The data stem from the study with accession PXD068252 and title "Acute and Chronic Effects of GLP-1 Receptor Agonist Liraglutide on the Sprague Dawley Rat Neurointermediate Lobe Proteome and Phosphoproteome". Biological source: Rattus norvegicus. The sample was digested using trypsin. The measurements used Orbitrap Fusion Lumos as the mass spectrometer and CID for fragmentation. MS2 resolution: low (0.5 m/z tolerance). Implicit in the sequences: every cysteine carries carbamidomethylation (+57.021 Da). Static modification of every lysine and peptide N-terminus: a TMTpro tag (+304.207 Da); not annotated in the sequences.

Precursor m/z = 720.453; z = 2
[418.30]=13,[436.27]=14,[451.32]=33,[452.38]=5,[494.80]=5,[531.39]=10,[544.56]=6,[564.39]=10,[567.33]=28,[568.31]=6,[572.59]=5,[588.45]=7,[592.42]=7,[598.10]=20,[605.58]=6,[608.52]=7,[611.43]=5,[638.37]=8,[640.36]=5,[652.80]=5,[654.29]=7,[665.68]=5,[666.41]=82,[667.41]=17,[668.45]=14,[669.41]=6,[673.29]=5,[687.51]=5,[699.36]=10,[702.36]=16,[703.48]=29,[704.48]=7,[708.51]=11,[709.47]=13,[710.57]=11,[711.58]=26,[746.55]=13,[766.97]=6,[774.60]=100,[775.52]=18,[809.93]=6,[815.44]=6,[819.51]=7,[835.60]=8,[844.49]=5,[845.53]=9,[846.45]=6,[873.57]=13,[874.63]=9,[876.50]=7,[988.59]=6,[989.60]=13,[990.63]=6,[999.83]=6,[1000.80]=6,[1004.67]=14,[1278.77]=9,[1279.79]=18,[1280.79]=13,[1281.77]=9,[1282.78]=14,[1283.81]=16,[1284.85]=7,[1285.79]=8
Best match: MMVPLLK
Conf.: 0.95
Molecular formula: C54[13C]14H120N10[15N]4O14S2
Monoisotopic mass: 1438.8901 Da
Bond coverage: 5 of 6
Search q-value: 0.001
Protein match: Ran-binding protein 6 (Ranbp6, D4A634)
Ions assigned:
| m/z | ion |
|---|---|
| 451.32 | y1 |
| 564.39 | y2 |
| 774.60 | y4 |
| 873.57 | y5 |
| 1004.67 | y6 |
| 436.27 | b1 |
| 567.33 | b2 |
| 666.41 | b3 |
| 876.50 | b5 |
| 989.60 | b6 |
| 638.37 | a3 |
| 711.58 | parent-H2O^2+ |
| 452.38 | y1 iso1 |
| 568.31 | b2 iso1 |
| 667.41 | b3 iso1 |
| 775.52 | y4 iso1 |
| 874.63 | y5 iso1 |
| 990.63 | b6 iso1 |